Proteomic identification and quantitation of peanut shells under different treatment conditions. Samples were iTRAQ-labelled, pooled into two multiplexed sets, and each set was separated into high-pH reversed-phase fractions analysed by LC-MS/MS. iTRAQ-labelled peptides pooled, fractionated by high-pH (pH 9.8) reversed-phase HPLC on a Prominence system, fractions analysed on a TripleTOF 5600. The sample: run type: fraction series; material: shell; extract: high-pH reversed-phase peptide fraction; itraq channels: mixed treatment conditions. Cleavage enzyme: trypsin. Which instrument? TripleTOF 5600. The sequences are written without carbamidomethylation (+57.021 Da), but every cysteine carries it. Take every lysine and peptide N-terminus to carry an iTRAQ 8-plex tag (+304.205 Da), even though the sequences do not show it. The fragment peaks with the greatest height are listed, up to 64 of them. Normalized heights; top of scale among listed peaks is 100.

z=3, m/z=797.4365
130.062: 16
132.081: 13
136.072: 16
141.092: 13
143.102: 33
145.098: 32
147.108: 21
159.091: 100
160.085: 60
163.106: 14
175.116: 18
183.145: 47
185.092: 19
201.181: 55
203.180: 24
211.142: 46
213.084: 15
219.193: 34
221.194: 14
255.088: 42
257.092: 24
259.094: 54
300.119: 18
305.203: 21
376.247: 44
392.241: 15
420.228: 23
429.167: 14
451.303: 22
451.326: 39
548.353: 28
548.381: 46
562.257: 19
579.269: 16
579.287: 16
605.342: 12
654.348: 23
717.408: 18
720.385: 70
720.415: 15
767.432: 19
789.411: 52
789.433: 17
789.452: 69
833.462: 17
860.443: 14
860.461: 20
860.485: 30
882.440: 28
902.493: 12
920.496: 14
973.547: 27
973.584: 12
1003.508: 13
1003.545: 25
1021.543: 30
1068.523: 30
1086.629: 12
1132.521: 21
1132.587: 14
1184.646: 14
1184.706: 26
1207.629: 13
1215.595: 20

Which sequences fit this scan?
1. ATQDLSTWPLIAPLPSYGR [99%]

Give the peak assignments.
159.09 = imm W; 175.12 = y(1); 376.25 = b(1); 562.26 = y(5)-NH3; 579.29 = y(5); 720.39 = b(4); 789.43 = y(7); 833.46 = b(5); 860.46 = y(8); 902.49 = b(6)-H2O; 920.50 = b(6); 973.55 = y(9); 1003.55 = b(7)-H2O; 1021.54 = b(7); 1086.63 = y(10); 1207.63 = b(8)

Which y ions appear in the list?
y1, y5, y7, y8, y9 and y10.

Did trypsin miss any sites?
No site was missed.

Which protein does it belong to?
Pectate lyase superfamily protein domain-containing protein (Ahy_B07g088500, A0A444YEN3), residues 107 to 125; it is shared, with other genes numbering 1.